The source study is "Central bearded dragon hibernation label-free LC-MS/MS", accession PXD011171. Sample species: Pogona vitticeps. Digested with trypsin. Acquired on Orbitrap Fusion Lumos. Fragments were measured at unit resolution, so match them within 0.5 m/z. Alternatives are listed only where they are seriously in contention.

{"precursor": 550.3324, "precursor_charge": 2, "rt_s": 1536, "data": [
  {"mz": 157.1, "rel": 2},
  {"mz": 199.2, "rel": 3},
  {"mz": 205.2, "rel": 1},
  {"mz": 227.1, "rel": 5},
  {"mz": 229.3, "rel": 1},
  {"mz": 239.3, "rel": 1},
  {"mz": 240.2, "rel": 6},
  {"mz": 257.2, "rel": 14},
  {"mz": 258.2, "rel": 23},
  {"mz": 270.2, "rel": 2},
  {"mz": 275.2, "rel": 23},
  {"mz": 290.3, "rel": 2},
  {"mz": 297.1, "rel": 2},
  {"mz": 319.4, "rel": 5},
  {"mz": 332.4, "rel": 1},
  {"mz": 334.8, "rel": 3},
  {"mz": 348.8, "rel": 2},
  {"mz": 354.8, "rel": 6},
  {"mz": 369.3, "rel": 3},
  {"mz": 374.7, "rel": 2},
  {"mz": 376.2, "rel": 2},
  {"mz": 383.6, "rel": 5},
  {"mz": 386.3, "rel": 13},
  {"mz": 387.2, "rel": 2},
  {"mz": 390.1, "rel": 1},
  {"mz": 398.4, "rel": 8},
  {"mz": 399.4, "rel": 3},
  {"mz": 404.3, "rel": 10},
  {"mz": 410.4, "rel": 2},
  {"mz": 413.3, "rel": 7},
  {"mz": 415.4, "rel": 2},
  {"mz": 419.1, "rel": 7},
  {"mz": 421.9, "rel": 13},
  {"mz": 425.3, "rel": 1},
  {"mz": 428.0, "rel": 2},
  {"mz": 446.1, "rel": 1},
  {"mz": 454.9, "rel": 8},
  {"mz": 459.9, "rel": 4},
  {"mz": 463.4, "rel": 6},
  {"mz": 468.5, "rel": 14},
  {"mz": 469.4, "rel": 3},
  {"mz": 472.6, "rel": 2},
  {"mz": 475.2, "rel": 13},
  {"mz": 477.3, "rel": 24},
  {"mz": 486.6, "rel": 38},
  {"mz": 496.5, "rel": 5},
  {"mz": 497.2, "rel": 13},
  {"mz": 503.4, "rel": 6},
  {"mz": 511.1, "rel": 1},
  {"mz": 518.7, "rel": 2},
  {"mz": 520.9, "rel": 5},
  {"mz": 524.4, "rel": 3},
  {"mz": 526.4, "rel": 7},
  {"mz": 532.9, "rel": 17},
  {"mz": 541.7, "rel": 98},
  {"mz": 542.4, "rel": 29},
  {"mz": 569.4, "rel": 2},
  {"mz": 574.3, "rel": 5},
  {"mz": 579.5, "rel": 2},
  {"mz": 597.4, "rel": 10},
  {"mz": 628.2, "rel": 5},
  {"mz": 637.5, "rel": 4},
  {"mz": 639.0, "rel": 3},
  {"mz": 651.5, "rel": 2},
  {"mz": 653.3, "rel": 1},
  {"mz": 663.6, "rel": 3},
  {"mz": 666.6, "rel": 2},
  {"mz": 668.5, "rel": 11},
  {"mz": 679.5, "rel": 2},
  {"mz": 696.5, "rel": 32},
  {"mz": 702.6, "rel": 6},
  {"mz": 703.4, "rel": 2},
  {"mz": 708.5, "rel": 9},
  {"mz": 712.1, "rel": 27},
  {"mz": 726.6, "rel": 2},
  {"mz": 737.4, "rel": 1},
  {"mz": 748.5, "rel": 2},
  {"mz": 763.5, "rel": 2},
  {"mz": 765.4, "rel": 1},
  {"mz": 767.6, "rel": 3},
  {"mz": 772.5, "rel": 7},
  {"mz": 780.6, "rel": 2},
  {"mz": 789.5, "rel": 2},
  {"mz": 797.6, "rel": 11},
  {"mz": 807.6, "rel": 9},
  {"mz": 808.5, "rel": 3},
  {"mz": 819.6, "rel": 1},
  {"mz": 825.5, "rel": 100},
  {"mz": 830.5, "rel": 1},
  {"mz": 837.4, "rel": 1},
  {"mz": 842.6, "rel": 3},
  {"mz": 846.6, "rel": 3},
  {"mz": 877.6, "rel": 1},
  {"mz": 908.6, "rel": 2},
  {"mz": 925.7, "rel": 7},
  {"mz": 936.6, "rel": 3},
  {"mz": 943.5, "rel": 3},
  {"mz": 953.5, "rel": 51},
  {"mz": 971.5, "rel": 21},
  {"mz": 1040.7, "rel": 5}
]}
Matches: {"RIQKAVEQK": 0.99}
Modified residues: none; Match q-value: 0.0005; Protein match: Beta-enolase (ENO3, A0ABM5EJR9); Taxon: Pogona vitticeps; Measured neutral mass: 1098.650 Da; Order not shown by the fragments: none
Marked peaks: 257.2 y2-18; 258.2 y2-17; 270.2 b2; 275.2 y2; 398.4 b3; 399.4 b3+i; 404.3 y3; 477.3 b8^2; 503.4 y4; 526.4 b4; 541.7 precursor-18^2; 574.3 y5; 579.5 b5-18; 597.4 b5; 668.5 a6; 696.5 b6; 702.6 y6; 703.4 y6+i; 797.6 a7; 807.6 b7-18; 825.5 b7; 936.6 b8-17; 943.5 y8; 953.5 b8